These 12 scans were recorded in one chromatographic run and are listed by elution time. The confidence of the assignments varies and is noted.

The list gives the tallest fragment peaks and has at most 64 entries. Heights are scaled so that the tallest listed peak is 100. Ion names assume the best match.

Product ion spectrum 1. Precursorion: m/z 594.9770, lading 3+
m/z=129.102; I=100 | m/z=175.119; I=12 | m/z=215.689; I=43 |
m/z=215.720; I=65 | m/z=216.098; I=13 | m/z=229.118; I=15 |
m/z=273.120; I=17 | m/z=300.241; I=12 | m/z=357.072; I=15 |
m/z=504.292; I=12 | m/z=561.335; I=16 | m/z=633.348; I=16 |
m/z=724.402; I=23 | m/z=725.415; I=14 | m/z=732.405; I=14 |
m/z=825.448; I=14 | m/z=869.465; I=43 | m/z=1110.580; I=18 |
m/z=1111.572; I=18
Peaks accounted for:
y1 175.119
b2 216.098
b3 273.120
y4 504.292
y5 633.348
y6 732.405
y7 869.465
Peptide candidates: {"SQGVEIGDKHVEVMVR": "90%"}
PTMs: none | Bonds covered: 7 of 15 | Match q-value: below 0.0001 | From protein: DNA-directed RNA polymerase subunit beta' (rpoC, Q8DS47) | Precursor neutral mass: 1781.909 Da
Likely also present: KVEVSKDGLTYTATLR (3+, m/z 594.33): y5 561.335, y6 724.402, y7 825.448, y10 1110.580

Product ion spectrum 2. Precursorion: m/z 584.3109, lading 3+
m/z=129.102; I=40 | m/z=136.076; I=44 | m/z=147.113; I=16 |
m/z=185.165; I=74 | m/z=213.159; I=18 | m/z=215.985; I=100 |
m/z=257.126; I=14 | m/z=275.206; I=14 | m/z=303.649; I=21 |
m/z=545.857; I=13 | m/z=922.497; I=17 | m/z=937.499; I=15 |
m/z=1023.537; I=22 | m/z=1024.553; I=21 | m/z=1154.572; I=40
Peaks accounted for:
y1-H2O 129.102
immonium Y 136.076
y1 147.113
a2 185.165
b2 213.159
int(AGQ) 257.126
y2 275.206
y9 922.497
y10 1023.537
y11 1154.572
Peptide candidates: {"VLGAAGQMTGYAAGIDKK": "90%"}
PTMs: none | Bonds covered: 6 of 17 | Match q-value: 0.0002 | From protein: Methylated-DNA--protein-cysteine methyltransferase (IGS65_000505, A0AAX1K6Z8) | Precursor neutral mass: 1749.911 Da

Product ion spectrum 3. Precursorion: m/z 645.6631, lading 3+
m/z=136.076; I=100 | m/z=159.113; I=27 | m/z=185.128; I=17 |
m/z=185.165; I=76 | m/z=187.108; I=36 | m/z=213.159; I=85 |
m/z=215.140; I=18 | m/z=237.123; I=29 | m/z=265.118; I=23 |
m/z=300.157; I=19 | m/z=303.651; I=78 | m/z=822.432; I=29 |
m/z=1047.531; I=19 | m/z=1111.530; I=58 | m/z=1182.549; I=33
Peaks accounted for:
immonium Y 136.076
int(VS-CO) 159.113
a2 185.165
int(VS) 187.108
b2 213.159
int(IT) 215.140
int(TY-CO) 237.123
int(TY) 265.118
y7 822.432
y10-CH4SO 1047.531
y10 1111.530
y11 1182.549
Peptide candidates: {"VLITYYASSDDVVSM[Oxidation]KK": "90%"}
PTMs: oxidation on M15 | Bonds covered: 4 of 16 | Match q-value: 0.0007 | From protein: HlyD family efflux transporter periplasmic adaptor subunit (IGS65_006445, A0AAX1K0S8) | Precursor neutral mass: 1933.967 Da

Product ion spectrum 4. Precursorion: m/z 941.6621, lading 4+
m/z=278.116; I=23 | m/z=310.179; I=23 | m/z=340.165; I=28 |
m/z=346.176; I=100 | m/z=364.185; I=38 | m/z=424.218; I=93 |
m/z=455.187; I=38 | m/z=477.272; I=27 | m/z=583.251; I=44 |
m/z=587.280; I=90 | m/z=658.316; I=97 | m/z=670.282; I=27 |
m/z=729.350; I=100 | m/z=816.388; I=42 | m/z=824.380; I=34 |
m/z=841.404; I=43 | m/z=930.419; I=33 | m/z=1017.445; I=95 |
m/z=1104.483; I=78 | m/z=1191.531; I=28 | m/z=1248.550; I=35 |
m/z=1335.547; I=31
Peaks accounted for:
y2 310.179
b3-H2O 346.176
b3 364.185
y3 424.218
int(PNQD) 455.187
b4 477.272
y4 587.280
y5 658.316
y6 729.350
y7 816.388
b7-NH3 824.380
b7 841.404
y8 930.419
y9 1017.445
y10 1104.483
y11 1191.531
y12 1248.550
Peptide candidates: {"ISYISNYPNQDQSSQSQAADSSGSGSSSNSAAYNYK": "90%"}
PTMs: none | Bonds covered: 14 of 35 | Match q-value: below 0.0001 | From protein: Efflux RND transporter periplasmic adaptor subunit (IGS65_003825, A0AAX1K4G5) | Precursor neutral mass: 3762.619 Da

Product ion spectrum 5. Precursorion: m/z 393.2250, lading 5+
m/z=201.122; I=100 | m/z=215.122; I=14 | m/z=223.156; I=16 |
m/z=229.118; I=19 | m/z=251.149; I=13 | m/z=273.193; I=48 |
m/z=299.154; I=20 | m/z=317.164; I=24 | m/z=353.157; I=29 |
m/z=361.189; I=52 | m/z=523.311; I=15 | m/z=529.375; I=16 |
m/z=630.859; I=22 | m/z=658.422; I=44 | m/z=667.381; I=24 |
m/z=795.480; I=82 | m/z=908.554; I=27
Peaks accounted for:
int(LD-CO) 201.122
int(HI-CO) 223.156
int(LD) 229.118
int(HI) 251.149
int(TNH) 353.157
b3 361.189
y8++ 523.311
y4 529.375
y10++ 630.859
y5 658.422
y6 795.480
Peptide candidates: {"KTMLDLTNHIHELLRK": "90%"}
PTMs: none | Bonds covered: 6 of 15 | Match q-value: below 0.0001 | From protein: Phosphoenolpyruvate carboxylase (ppc, Q8DV10) | Precursor neutral mass: 1961.089 Da

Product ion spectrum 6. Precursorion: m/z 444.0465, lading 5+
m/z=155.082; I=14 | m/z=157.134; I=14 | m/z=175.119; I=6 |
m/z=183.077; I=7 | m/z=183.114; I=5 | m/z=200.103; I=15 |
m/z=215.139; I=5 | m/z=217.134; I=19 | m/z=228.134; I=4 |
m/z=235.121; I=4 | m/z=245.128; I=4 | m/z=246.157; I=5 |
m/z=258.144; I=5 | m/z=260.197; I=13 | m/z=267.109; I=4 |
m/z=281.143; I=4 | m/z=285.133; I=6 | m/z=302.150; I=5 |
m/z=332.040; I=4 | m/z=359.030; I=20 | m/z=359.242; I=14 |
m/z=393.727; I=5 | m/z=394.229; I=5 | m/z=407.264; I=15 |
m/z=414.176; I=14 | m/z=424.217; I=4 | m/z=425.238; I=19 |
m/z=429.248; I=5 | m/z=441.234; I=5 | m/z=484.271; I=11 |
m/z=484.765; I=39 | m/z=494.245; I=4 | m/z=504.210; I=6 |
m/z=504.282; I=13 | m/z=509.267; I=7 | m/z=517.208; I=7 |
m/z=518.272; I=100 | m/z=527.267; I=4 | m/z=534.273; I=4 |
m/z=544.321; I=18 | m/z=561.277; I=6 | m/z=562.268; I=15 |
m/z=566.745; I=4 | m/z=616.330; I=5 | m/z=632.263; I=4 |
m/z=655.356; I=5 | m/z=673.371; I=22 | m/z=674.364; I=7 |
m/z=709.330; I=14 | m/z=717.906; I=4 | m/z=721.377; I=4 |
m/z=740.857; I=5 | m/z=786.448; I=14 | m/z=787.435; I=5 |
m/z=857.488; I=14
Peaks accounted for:
int(GP) 155.082
int(QA) 200.103
int(PF-CO) 217.134
int(VQ) 228.134
int(PF) 245.128
y2 260.197
int(EH) 267.109
int(HF) 285.133
int(PFG) 302.150
y6++ 393.727
y3 407.264
int(EHF) 414.176
y7++ 429.248
b8++ 441.234
y8-H2O++ 484.271
y8-NH3++ 484.765
b10-H2O++ 509.267
b10++ 518.272
y4 544.321
b12++ 616.330
y5-H2O 655.356
y5 673.371
y6 786.448
y7 857.488
Peptide candidates: {"ADKKHPFGPGPVQALEHFLK": "90%"}
PTMs: none | Bonds covered: 9 of 19 | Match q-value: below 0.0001 | From protein: Dipeptidase (pepV, Q8DTT4) | Precursor neutral mass: 2215.196 Da

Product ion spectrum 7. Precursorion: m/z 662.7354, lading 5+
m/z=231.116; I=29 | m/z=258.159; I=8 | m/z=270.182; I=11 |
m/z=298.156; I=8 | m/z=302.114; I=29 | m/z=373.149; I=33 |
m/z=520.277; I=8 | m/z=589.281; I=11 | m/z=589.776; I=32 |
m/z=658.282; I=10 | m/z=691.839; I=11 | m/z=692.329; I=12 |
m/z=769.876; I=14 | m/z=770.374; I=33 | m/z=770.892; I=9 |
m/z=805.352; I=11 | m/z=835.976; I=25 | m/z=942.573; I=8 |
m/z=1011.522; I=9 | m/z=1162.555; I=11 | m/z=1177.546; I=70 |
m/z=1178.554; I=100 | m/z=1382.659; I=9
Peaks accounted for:
b3 270.182
y12++ 691.839
y14++ 769.876
y12 1382.659
Peptide candidates: {"IVGIVKPQEGTTSESSSAGVGYSHDLTDYLAK": "60%", "something else": "40%"}
Precursor neutral mass: 3308.641 Da

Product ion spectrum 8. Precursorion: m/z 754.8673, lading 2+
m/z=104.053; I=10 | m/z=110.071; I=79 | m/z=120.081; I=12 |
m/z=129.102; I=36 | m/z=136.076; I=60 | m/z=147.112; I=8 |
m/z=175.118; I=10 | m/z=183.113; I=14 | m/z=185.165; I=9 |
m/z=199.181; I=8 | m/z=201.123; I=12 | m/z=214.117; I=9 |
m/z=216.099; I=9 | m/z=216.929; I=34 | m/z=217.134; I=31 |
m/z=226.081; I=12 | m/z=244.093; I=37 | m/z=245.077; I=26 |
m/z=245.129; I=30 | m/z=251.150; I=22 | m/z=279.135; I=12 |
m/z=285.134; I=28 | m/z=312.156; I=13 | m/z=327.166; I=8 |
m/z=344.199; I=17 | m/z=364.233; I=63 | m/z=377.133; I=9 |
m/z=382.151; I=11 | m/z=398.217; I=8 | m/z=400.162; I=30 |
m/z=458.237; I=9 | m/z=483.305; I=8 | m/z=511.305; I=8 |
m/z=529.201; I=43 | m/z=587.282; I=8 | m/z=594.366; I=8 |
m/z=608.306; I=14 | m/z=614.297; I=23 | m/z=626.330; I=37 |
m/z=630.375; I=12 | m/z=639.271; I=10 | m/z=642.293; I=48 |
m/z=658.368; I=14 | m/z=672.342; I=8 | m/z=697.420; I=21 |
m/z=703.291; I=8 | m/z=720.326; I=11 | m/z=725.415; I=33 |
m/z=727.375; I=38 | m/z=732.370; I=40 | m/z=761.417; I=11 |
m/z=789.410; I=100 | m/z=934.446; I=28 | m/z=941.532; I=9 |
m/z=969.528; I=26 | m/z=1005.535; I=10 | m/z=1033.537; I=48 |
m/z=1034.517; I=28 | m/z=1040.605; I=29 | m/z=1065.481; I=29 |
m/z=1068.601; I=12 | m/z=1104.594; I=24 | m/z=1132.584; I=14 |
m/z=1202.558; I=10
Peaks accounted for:
immonium M 104.053
immonium F 120.081
y2-H2O 245.077
y3 377.133
a6 630.375
b6 658.368
y6-NH3 703.291
y6 720.326
b7-CH4SO 725.415
a7 761.417
b7 789.410
a9 1005.535
b9 1033.537
b10-CH4SO 1068.601
b10 1132.584
Peptide candidates: {"ARVM[Oxidation]ALMPFVNED": "90%"}
PTMs: oxidation on M4 | Bonds covered: 4 of 12 | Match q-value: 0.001 | From protein: Small ribosomal subunit protein bS18 (rpsR, P66474) | Precursor neutral mass: 1507.720 Da

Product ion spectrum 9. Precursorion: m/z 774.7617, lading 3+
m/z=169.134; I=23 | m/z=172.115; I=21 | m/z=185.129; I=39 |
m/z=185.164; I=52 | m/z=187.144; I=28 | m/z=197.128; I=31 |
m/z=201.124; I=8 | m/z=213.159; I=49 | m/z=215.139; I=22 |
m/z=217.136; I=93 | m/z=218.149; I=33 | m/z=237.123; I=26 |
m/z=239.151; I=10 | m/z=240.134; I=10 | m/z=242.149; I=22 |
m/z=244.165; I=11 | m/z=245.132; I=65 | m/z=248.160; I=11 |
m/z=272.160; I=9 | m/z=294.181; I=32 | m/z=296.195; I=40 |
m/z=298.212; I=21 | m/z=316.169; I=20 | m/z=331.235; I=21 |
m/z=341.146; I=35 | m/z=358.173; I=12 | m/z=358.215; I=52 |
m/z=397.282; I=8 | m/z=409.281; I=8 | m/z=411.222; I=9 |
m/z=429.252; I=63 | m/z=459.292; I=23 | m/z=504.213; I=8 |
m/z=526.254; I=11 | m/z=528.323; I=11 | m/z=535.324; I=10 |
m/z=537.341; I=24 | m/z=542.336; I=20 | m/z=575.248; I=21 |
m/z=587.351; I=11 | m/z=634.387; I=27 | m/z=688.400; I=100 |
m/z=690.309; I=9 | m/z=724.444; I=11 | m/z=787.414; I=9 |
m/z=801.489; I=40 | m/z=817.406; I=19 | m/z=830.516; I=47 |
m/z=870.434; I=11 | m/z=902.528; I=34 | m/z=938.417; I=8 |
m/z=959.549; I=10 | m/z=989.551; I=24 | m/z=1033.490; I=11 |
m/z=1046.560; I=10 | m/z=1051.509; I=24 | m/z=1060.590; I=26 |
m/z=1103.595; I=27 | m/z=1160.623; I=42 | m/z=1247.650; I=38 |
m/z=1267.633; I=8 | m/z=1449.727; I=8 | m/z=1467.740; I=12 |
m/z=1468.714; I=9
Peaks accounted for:
int(LA) 185.129
int(IV-CO) 185.164
int(TL-CO) 187.144
int(TL-H2O) 197.128
y2-NH3 201.124
int(IV) 213.159
int(TL) 215.139
a2 217.136
y2 218.149
int(QL) 242.149
b2 245.132
int(TLG) 272.160
y5++ 294.181
int(LLA) 298.212
y3 331.235
int(TQQ) 358.173
b3 358.215
int(LAIV) 397.282
b4 429.252
y4 459.292
b5 542.336
y5 587.351
y6 688.400
b7-H2O 724.444
y7 801.489
y8 902.528
y9 989.551
y11 1103.595
y12 1160.623
y13 1247.650
y15-H2O 1449.727
y15 1467.740
Peptide candidates: {"MLLAIVTLGYSGGGSTITQQLAK": "99%"}
PTMs: none | Bonds covered: 16 of 22 | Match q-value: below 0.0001 | From protein: Penicillin-binding protein PBP2A (pbp2a, A0AAX1K1Z5) | Precursor neutral mass: 2321.263 Da

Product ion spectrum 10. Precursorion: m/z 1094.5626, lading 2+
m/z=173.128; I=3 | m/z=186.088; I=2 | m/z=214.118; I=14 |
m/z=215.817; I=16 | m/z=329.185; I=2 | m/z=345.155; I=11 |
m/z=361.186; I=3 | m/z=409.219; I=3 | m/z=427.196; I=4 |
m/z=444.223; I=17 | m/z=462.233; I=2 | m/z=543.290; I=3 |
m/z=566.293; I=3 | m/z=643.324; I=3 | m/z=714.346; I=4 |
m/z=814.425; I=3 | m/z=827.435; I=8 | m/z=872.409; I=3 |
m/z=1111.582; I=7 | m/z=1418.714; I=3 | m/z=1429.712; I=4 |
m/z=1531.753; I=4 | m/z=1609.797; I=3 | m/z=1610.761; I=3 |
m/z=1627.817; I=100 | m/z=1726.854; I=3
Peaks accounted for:
b2 214.118
b3 361.186
y3 409.219
b4-H2O 444.223
b4 462.233
b5-H2O 543.290
y5 643.324
y6 714.346
y15++ 814.425
y7 827.435
y10 1111.582
y13 1429.712
y15-H2O 1609.797
y15 1627.817
Peptide candidates: {"VNFTVPTGNFGNILAAYYAR": "99%"}
PTMs: none | Bonds covered: 10 of 19 | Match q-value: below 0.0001 | From protein: Threonine synthase (IGS65_007990, A0AAX1K1Z2) | Precursor neutral mass: 2187.111 Da

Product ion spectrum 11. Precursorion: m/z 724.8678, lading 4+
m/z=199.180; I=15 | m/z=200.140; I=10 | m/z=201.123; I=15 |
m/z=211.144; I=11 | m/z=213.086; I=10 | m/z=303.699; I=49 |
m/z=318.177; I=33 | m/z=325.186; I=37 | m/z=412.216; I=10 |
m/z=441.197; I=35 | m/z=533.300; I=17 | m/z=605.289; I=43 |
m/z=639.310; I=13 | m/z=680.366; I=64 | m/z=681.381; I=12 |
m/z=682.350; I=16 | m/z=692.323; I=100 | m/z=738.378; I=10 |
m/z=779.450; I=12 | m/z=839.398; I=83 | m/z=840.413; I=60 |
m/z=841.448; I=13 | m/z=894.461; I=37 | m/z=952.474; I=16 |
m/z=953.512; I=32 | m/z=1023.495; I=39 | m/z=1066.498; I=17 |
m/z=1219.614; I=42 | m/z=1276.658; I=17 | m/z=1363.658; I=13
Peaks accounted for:
int(VT) 201.123
int(PI) 211.144
y3 318.177
int(PIN) 325.186
int(SPIN) 412.216
y6 605.289
b6-H2O 639.310
y13++ 682.350
y7 692.323
b7-H2O 738.378
y8 839.398
b8-NH3 840.413
y9 952.474
y12 1276.658
Peptide candidates: {"ENKGDLVTVAETYISPINLFSGTENGK": "90%"}
PTMs: none | Bonds covered: 7 of 26 | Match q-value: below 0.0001 | Precursor neutral mass: 2895.442 Da

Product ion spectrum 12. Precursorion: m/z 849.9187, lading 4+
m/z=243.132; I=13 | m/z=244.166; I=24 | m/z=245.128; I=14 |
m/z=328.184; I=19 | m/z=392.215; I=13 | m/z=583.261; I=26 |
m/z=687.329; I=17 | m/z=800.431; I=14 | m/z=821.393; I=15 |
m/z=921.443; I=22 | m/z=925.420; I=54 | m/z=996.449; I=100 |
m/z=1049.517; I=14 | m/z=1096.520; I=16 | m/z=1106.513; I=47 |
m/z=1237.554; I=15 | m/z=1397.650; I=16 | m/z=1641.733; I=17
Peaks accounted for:
int(EL) 243.132
int(PF) 245.128
b3 328.184
y4 583.261
b6 687.329
b7 800.431
y14++ 821.393
y7 925.420
y8 996.449
y12 1397.650
Peptide candidates: {"IVDMVELLNEVDTQGVPFTSNVADNINYMR": "90%"}
PTMs: none | Bonds covered: 8 of 29 | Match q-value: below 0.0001 | From protein: Aspartyl/glutamyl-tRNA(Asn/Gln) amidotransferase subunit C (gatC, Q8DSG4) | Precursor neutral mass: 3395.646 Da

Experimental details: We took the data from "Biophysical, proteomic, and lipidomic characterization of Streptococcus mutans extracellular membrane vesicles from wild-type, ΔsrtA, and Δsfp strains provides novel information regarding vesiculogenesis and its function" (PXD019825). Species of origin: Streptococcus mutans serotype C. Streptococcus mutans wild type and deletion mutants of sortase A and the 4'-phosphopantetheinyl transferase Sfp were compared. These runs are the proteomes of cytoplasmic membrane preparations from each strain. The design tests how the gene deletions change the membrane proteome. The sample: material: cytoplasmic membrane; medium: Terleckyj defined medium; genotype: srtA deletion. Proteins were proteolysed with trypsin. Spectra were acquired on Q Exactive HF.